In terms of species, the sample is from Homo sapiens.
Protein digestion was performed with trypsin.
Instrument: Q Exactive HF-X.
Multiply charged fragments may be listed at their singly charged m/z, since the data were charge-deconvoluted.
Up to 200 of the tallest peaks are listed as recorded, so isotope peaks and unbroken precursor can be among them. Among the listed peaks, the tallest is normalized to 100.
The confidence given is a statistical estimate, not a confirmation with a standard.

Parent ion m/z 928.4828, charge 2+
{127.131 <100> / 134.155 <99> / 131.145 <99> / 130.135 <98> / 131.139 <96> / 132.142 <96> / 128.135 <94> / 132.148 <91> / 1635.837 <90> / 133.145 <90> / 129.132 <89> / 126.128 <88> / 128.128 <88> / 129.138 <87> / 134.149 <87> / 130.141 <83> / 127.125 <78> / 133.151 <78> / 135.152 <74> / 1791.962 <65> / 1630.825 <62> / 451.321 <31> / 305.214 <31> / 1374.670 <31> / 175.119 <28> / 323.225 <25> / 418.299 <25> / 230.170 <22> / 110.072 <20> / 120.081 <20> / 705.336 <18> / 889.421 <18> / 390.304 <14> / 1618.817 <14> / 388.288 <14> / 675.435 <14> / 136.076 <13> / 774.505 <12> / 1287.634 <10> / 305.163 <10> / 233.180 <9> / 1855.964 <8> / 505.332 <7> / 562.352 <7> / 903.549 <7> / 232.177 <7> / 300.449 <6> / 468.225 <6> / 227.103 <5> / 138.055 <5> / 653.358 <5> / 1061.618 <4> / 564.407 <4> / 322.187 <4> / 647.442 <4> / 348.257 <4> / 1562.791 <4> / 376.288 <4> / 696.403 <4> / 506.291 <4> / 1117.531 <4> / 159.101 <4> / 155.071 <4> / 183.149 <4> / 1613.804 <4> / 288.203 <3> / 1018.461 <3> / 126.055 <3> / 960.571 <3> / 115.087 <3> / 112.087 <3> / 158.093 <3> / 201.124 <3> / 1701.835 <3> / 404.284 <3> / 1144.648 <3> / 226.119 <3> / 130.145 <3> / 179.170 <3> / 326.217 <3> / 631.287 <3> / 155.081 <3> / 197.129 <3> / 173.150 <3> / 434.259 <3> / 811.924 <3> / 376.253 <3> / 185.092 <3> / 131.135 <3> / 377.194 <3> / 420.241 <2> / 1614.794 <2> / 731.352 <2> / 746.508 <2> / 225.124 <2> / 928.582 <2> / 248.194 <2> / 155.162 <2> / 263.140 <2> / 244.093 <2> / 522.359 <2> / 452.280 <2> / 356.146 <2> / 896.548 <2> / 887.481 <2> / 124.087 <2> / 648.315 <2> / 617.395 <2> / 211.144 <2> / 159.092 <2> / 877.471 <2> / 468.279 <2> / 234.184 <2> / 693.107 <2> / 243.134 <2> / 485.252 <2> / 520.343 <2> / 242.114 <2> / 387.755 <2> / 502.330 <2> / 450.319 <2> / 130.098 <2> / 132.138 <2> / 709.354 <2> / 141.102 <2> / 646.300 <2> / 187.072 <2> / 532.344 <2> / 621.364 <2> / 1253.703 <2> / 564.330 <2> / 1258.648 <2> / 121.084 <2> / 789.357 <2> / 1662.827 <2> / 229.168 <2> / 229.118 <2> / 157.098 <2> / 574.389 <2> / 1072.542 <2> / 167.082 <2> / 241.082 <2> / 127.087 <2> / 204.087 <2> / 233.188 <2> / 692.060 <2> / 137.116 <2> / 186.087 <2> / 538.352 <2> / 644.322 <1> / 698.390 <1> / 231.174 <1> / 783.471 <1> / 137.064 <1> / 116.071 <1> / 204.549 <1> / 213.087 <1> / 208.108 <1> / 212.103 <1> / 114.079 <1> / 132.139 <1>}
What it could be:
1. [TMTpro]-ISGLVEGTM[Oxidation]YYFR	secure
Monoisotopic mass: 1854.9511 Da
Precursor error: -0.0 ppm
Share of listed intensity explained: 76%
Bond coverage: 12 of 12
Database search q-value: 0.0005
Protein match: Titin (TTN, Q8WZ42)
Protein positions: 30525-30537
Precursor neutral mass: 1854.951 Da
Residues whose order the peaks leave open: none
Peak labels: 127.131 reporter; 134.155 reporter; 131.145 reporter; 130.135 reporter; 131.139 reporter; 132.142 reporter; 128.135 reporter; 132.148 reporter; 133.145 reporter; 129.132 reporter; 126.128 reporter; 128.128 reporter; 129.138 reporter; 134.149 reporter; 130.141 reporter; 127.125 reporter; 133.151 reporter; 135.152 reporter; 305.214 tag ion; 1374.670 y12-CH4SO; 175.119 y1; 418.299 b1; 120.081 imm. F; 889.421 y7-CH4SO; 390.304 a1; 675.435 b4; 136.076 imm. Y; 774.505 b5; 1287.634 y11-CH4SO; 305.163 y2-NH3; 1855.964 prec; 505.332 b2; 562.352 b3; 903.549 b6; 468.225 y3-NH3; 1061.618 b8; 322.187 y2; 647.442 a4; 1117.531 y9-CH4SO; 1018.461 y8-CH4SO; 960.571 b7; 112.087 imm. R-NH3; 158.093 y1-NH3; 1144.648 b9-CH4SO; 130.145 reporter; 631.287 y4-NH3; 131.135 reporter; 731.352 y5-CH4SO; 746.508 a5; 648.315 y4; 485.252 y3; 132.138 reporter; 121.084 imm. F isotope; 132.139 reporter